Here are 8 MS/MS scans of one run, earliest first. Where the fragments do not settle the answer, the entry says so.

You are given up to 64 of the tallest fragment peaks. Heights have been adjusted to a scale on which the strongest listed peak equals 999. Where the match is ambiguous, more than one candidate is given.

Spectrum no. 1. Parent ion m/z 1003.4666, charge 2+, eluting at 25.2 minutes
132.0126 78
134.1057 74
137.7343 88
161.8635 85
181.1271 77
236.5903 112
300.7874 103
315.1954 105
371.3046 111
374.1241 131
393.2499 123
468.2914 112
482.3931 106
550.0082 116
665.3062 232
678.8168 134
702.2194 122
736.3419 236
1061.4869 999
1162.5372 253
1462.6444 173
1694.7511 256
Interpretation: NVVTMNNATPNNASQESSK (prob. 60%)
Explained peaks:
132.0126 78 unknown
134.1057 74 unknown
137.7343 88 unknown
161.8635 85 unknown
181.1271 77 unknown
236.5903 112 unknown
300.7874 103 unknown
315.1954 105 unknown
371.3046 111 unknown
374.1241 131 unknown
393.2499 123 unknown
468.2914 112 unknown
482.3931 106 unknown
550.0082 116 unknown
665.3062 232 y6
678.8168 134 unknown
702.2194 122 unknown
736.3419 236 y7
1061.4869 999 y10
1162.5372 253 y11
1462.6444 173 unknown
1694.7511 256 unknown

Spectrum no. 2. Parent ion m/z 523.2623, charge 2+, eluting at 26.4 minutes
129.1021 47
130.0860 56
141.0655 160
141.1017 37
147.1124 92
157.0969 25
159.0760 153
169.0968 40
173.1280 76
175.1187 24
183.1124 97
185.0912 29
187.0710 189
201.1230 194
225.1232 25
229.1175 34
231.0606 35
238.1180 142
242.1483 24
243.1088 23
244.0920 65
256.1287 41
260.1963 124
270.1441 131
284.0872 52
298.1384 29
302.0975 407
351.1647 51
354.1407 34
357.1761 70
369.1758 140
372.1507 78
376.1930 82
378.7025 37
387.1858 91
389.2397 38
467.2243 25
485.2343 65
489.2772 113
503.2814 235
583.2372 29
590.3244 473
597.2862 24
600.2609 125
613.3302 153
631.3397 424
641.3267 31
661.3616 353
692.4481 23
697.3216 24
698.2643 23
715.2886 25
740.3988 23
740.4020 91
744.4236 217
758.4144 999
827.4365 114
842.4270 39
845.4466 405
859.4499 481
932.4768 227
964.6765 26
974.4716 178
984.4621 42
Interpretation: ADDIQNEIK (prob. 99%)
Modified residues: none
Precursor error: +1.2 ppm
Bonds covered: 8 of 8
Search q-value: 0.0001
Species: Staphylococcus aureus
Explained peaks:
129.1021 47 y1-H2O
130.0860 56 y1-NH3
141.0655 160 unknown
141.1017 37 unknown
147.1124 92 y1
157.0969 25 unknown
159.0760 153 a2
169.0968 40 unknown
173.1280 76 unknown
175.1187 24 unknown
183.1124 97 unknown
185.0912 29 unknown
187.0710 189 b2
201.1230 194 unknown
225.1232 25 unknown
229.1175 34 unknown
231.0606 35 unknown
238.1180 142 unknown
242.1483 24 unknown
243.1088 23 unknown
244.0920 65 unknown
256.1287 41 unknown
260.1963 124 y2
270.1441 131 unknown
284.0872 52 b3-H2O
298.1384 29 unknown
302.0975 407 b3
351.1647 51 unknown
354.1407 34 internal QNE-H2O
357.1761 70 internal DIQ
369.1758 140 unknown
372.1507 78 internal QNE
376.1930 82 unknown
378.7025 37 unknown
387.1858 91 unknown
389.2397 38 y3
467.2243 25 unknown
485.2343 65 internal IQNE
489.2772 113 unknown
503.2814 235 y4
583.2372 29 unknown
590.3244 473 unknown
597.2862 24 unknown
600.2609 125 unknown
613.3302 153 y5-H2O
631.3397 424 y5
641.3267 31 unknown
661.3616 353 unknown
692.4481 23 unknown
697.3216 24 unknown
698.2643 23 unknown
715.2886 25 unknown
740.3988 23 unknown
740.4020 91 unknown
744.4236 217 y6
758.4144 999 unknown
827.4365 114 unknown
842.4270 39 y7-NH3
845.4466 405 unknown
859.4499 481 y7
932.4768 227 unknown
964.6765 26 unknown
974.4716 178 y8
984.4621 42 unknown

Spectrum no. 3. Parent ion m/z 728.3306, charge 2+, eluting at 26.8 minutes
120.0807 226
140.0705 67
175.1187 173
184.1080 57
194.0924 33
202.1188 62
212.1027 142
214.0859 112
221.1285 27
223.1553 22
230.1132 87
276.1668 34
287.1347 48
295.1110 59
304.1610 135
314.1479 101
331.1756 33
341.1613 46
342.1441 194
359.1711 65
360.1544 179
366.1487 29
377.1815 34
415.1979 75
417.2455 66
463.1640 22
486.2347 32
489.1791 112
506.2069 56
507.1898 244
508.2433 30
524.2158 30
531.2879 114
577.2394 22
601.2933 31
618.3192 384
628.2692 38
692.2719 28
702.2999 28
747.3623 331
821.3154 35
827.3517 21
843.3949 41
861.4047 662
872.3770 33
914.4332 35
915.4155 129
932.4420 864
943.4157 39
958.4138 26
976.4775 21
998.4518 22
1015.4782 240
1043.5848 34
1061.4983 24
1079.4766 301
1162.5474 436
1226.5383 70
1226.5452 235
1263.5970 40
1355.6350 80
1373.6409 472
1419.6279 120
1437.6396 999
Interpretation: QTFM[Oxidation]ANESNIER (prob. 99%)
Modified residues: oxidation on M4
Precursor error: +0.4 ppm
Bonds covered: 10 of 11
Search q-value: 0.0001
Species: Staphylococcus aureus
Explained peaks:
120.0807 226 immonium F
140.0705 67 unknown
175.1187 173 y1
184.1080 57 unknown
194.0924 33 unknown
202.1188 62 a2
212.1027 142 b2-H2O
214.0859 112 unknown
221.1285 27 unknown
223.1553 22 unknown
230.1132 87 b2
276.1668 34 unknown
287.1347 48 y2-NH3
295.1110 59 internal FM[Oxidation]
304.1610 135 y2
314.1479 101 unknown
331.1756 33 unknown
341.1613 46 unknown
342.1441 194 unknown
359.1711 65 b3-H2O
360.1544 179 b3-NH3
366.1487 29 internal FM[Oxidation]A
377.1815 34 b3
415.1979 75 unknown
417.2455 66 y3
463.1640 22 unknown
486.2347 32 unknown
489.1791 112 unknown
506.2069 56 b4-H2O
507.1898 244 b4-NH3
508.2433 30 unknown
524.2158 30 b4
531.2879 114 y4
577.2394 22 b5-H2O
601.2933 31 y5-NH3
618.3192 384 y5
628.2692 38 unknown
692.2719 28 b6-NH3
702.2999 28 unknown
747.3623 331 y6
821.3154 35 b7-NH3
827.3517 21 unknown
843.3949 41 y7-H2O
861.4047 662 y7
872.3770 33 unknown
914.4332 35 y8-H2O
915.4155 129 y8-NH3
932.4420 864 y8
943.4157 39 unknown
958.4138 26 unknown
976.4775 21 unknown
998.4518 22 unknown
1015.4782 240 y9-CH4SO
1043.5848 34 unknown
1061.4983 24 unknown
1079.4766 301 y9
1162.5474 436 y10-CH4SO
1226.5383 70 unknown
1226.5452 235 y10
1263.5970 40 y11-CH4SO
1355.6350 80 unknown
1373.6409 472 unknown
1419.6279 120 unknown
1437.6396 999 unknown

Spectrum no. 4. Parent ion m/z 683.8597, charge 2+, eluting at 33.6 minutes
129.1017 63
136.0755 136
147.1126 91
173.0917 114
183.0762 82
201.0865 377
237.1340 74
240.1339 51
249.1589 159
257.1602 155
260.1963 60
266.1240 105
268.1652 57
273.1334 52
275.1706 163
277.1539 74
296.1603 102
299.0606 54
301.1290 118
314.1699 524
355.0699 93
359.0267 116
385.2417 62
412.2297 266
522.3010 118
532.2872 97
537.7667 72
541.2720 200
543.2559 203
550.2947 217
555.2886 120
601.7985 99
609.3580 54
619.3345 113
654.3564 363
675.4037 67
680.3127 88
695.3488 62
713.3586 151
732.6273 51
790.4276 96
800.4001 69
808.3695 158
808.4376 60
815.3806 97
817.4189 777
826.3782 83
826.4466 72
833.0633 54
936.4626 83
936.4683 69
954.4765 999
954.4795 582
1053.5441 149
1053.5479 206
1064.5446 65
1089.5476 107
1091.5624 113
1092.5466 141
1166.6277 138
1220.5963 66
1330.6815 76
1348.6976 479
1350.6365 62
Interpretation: EALVHYLEHQK (prob. 99%)
Modified residues: none
Precursor error: +0.5 ppm
Bonds covered: 10 of 10
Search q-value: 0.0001
Explained peaks:
129.1017 63 y1-H2O
136.0755 136 immonium Y
147.1126 91 y1
173.0917 114 a2
183.0762 82 b2-H2O
201.0865 377 b2
237.1340 74 internal VH
240.1339 51 unknown
249.1589 159 internal YL-CO
257.1602 155 y2-H2O
260.1963 60 unknown
266.1240 105 internal HQ
268.1652 57 unknown
273.1334 52 internal HY-CO
275.1706 163 y2
277.1539 74 internal YL
296.1603 102 b3-H2O
299.0606 54 unknown
301.1290 118 internal HY
314.1699 524 b3
355.0699 93 unknown
359.0267 116 unknown
385.2417 62 unknown
412.2297 266 y3
522.3010 118 a5
532.2872 97 b5-H2O
537.7667 72 b9-H2O 2+
541.2720 200 y4
543.2559 203 internal HYLE
550.2947 217 b5
555.2886 120 unknown
601.7985 99 b10-H2O 2+
609.3580 54 unknown
619.3345 113 y10 2+
654.3564 363 y5
675.4037 67 unknown
680.3127 88 unknown
695.3488 62 b6-H2O
713.3586 151 b6
732.6273 51 unknown
790.4276 96 unknown
800.4001 69 y6-NH3
808.3695 158 unknown
808.4376 60 b7-H2O
815.3806 97 unknown
817.4189 777 y6
826.3782 83 unknown
826.4466 72 b7
833.0633 54 unknown
936.4626 83 unknown
936.4683 69 y7-H2O
954.4765 999 unknown
954.4795 582 y7
1053.5441 149 unknown
1053.5479 206 y8
1064.5446 65 a9
1089.5476 107 unknown
1091.5624 113 unknown
1092.5466 141 b9
1166.6277 138 y9
1220.5963 66 b10
1330.6815 76 unknown
1348.6976 479 unknown
1350.6365 62 unknown

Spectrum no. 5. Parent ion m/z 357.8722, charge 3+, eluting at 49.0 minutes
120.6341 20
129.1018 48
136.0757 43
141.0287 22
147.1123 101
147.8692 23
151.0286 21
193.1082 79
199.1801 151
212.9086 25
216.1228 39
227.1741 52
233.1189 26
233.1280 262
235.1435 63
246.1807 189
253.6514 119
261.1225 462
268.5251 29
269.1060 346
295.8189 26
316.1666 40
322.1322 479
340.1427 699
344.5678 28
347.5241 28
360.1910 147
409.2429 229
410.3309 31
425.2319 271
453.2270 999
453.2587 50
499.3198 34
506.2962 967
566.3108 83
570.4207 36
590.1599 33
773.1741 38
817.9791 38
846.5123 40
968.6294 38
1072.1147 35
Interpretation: HMALLPYVK (prob. 99%)
Modified residues: none
Precursor error: +0.1 ppm
Bonds covered: 7 of 8
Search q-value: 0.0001
Species: Staphylococcus aureus
Explained peaks:
120.6341 20 unknown
129.1018 48 y1-H2O
136.0757 43 immonium Y
141.0287 22 unknown
147.1123 101 y1
147.8692 23 unknown
151.0286 21 unknown
193.1082 79 unknown
199.1801 151 internal LL-CO
212.9086 25 unknown
216.1228 39 unknown
227.1741 52 internal LL
233.1189 26 unknown
233.1280 262 internal PY-CO
235.1435 63 unknown
246.1807 189 y2
253.6514 119 y4 2+
261.1225 462 internal PY
268.5251 29 unknown
269.1060 346 b2
295.8189 26 unknown
316.1666 40 internal MAL
322.1322 479 b3-H2O
340.1427 699 b3
344.5678 28 unknown
347.5241 28 unknown
360.1910 147 internal PYV
409.2429 229 y3
410.3309 31 unknown
425.2319 271 a4
453.2270 999 b4
453.2587 50 unknown
499.3198 34 unknown
506.2962 967 y4
566.3108 83 b5
570.4207 36 unknown
590.1599 33 unknown
773.1741 38 unknown
817.9791 38 unknown
846.5123 40 unknown
968.6294 38 unknown
1072.1147 35 unknown

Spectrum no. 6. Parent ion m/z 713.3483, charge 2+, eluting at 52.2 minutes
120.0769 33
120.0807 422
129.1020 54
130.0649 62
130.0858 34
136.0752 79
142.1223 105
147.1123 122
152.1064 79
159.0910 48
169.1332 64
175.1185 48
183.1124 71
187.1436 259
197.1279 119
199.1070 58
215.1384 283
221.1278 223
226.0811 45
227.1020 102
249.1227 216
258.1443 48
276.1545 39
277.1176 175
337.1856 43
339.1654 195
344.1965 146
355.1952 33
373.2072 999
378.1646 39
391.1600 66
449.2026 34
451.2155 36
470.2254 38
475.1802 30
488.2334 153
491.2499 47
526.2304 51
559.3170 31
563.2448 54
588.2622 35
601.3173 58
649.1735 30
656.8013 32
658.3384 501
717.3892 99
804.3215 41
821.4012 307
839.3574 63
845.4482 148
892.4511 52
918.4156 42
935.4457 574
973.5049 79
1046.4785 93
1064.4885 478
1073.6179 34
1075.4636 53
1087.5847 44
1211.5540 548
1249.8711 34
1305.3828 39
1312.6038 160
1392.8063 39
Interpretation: LTFENYGLDPEK (prob. 99%)
Modified residues: none
Precursor error: -0.2 ppm
Bonds covered: 11 of 11
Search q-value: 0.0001
Species: Staphylococcus aureus
Explained peaks:
120.0769 33 unknown
120.0807 422 immonium F
129.1020 54 y1-H2O
130.0649 62 unknown
130.0858 34 y1-NH3
136.0752 79 immonium Y
142.1223 105 unknown
147.1123 122 y1
152.1064 79 unknown
159.0910 48 unknown
169.1332 64 unknown
175.1185 48 unknown
183.1124 71 unknown
187.1436 259 a2
197.1279 119 b2-H2O
199.1070 58 internal PE-CO
215.1384 283 b2
221.1278 223 internal TF-CO
226.0811 45 unknown
227.1020 102 internal PE
249.1227 216 internal TF
258.1443 48 y2-H2O
276.1545 39 y2
277.1176 175 internal FE
337.1856 43 unknown
339.1654 195 unknown
344.1965 146 b3-H2O
355.1952 33 y3-H2O
373.2072 999 y3
378.1646 39 internal TFE
391.1600 66 internal FEN
449.2026 34 internal YGLD
451.2155 36 unknown
470.2254 38 y4-H2O
475.1802 30 unknown
488.2334 153 y4
491.2499 47 b4
526.2304 51 unknown
559.3170 31 unknown
563.2448 54 unknown
588.2622 35 b5-NH3
601.3173 58 y5
649.1735 30 unknown
656.8013 32 y11 2+
658.3384 501 y6
717.3892 99 unknown
804.3215 41 unknown
821.4012 307 y7
839.3574 63 unknown
845.4482 148 unknown
892.4511 52 unknown
918.4156 42 y8-NH3
935.4457 574 y8
973.5049 79 unknown
1046.4785 93 y9-H2O
1064.4885 478 y9
1073.6179 34 unknown
1075.4636 53 unknown
1087.5847 44 unknown
1211.5540 548 y10
1249.8711 34 unknown
1305.3828 39 unknown
1312.6038 160 y11
1392.8063 39 unknown

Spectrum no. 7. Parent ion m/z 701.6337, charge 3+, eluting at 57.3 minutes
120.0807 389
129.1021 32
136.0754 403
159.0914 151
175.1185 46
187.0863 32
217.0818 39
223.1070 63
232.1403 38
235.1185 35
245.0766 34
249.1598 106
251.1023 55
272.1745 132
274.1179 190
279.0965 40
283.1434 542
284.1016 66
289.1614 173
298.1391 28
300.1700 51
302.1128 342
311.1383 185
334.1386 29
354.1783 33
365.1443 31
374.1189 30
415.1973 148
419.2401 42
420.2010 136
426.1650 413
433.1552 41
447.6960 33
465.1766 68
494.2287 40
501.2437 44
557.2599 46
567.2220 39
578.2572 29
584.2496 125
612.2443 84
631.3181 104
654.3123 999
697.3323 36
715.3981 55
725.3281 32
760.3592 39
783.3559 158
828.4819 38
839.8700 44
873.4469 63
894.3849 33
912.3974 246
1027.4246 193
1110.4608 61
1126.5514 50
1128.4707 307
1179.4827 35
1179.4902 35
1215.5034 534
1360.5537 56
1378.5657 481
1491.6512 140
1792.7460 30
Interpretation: FYDWIYSTDEEPHMGGR (prob. 99%)
Modified residues: none
Precursor error: -2.2 ppm
Bonds covered: 15 of 16
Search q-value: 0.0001
Species: Staphylococcus aureus
Explained peaks:
120.0807 389 immonium F
129.1021 32 unknown
136.0754 403 immonium Y
159.0914 151 immonium W
175.1185 46 y1
187.0863 32 unknown
217.0818 39 internal TD
223.1070 63 internal YS-CO
232.1403 38 y2
235.1185 35 internal PH
245.0766 34 internal DE
249.1598 106 unknown
251.1023 55 internal YS
272.1745 132 internal WI-CO
274.1179 190 internal DW-CO
279.0965 40 internal YD
283.1434 542 a2
284.1016 66 unknown
289.1614 173 y3
298.1391 28 unknown
300.1700 51 internal WI
302.1128 342 internal DW
311.1383 185 b2
334.1386 29 unknown
354.1783 33 unknown
365.1443 31 unknown
374.1189 30 internal DEE
415.1973 148 internal DWI
419.2401 42 unknown
420.2010 136 y4
426.1650 413 b3
433.1552 41 internal STDE
447.6960 33 y8-H2O 2+
465.1766 68 internal YDW
494.2287 40 unknown
501.2437 44 unknown
557.2599 46 y5
567.2220 39 unknown
578.2572 29 internal YDWI
584.2496 125 a4
612.2443 84 b4
631.3181 104 unknown
654.3123 999 y6
697.3323 36 a5
715.3981 55 unknown
725.3281 32 b5
760.3592 39 unknown
783.3559 158 y7
828.4819 38 unknown
839.8700 44 unknown
873.4469 63 unknown
894.3849 33 y8-H2O
912.3974 246 y8
1027.4246 193 y9
1110.4608 61 y10-H2O
1126.5514 50 unknown
1128.4707 307 y10
1179.4827 35 unknown
1179.4902 35 unknown
1215.5034 534 y11
1360.5537 56 y12-H2O
1378.5657 481 y12
1491.6512 140 y13
1792.7460 30 y15

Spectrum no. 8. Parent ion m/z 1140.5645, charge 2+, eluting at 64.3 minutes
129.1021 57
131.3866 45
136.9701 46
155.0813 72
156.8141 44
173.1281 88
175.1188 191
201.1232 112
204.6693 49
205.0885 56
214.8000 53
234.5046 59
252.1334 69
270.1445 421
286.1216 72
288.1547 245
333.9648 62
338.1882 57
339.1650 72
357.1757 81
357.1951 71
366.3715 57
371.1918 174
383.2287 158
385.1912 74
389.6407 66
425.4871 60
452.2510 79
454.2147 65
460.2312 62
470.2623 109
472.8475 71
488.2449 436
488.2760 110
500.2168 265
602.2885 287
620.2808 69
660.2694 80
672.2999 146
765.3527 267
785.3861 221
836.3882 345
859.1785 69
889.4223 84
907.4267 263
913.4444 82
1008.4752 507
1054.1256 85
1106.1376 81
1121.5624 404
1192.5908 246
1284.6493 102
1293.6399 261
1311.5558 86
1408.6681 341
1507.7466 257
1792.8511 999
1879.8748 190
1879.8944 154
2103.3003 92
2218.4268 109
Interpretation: VTSISPGMVDTAITAAYNPTDR (prob. 99%)
Modified residues: none
Precursor error: +1.8 ppm
Bonds covered: 16 of 21
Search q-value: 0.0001
Explained peaks:
129.1021 57 unknown
131.3866 45 unknown
136.9701 46 unknown
155.0813 72 internal PG
156.8141 44 unknown
173.1281 88 a2
175.1188 191 y1
201.1232 112 b2
204.6693 49 unknown
205.0885 56 unknown
214.8000 53 unknown
234.5046 59 unknown
252.1334 69 unknown
270.1445 421 b3-H2O
286.1216 72 internal PGM
288.1547 245 b3
333.9648 62 unknown
338.1882 57 unknown
339.1650 72 unknown
357.1757 81 unknown
357.1951 71 unknown
366.3715 57 unknown
371.1918 174 unknown
383.2287 158 b4-H2O
385.1912 74 internal PGMV
389.6407 66 unknown
425.4871 60 unknown
452.2510 79 unknown
454.2147 65 unknown
460.2312 62 unknown
470.2623 109 b5-H2O
472.8475 71 unknown
488.2449 436 y4
488.2760 110 b5
500.2168 265 internal PGMVD
602.2885 287 y5
620.2808 69 unknown
660.2694 80 unknown
672.2999 146 unknown
765.3527 267 y6
785.3861 221 unknown
836.3882 345 y7
859.1785 69 unknown
889.4223 84 y8-H2O
907.4267 263 y8
913.4444 82 unknown
1008.4752 507 y9
1054.1256 85 unknown
1106.1376 81 unknown
1121.5624 404 y10
1192.5908 246 y11
1284.6493 102 unknown
1293.6399 261 y12
1311.5558 86 unknown
1408.6681 341 y13
1507.7466 257 y14
1792.8511 999 unknown
1879.8748 190 unknown
1879.8944 154 y18
2103.3003 92 unknown
2218.4268 109 unknown

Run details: The sample analysed here came from Staphylococcus aureus. Insoluble protein fraction digested with trypsin by microwave-assisted digestion (60°C, 30 min), dried, dissolved in 0.1% formic acid; nanoAcquity UPLC coupled to Q Exactive, HCD fragmentation. Conditions of this sample: extract: insoluble protein fraction, trypsin digest. Proteins were proteolysed with trypsin. For these measurements the instrument was Q Exactive.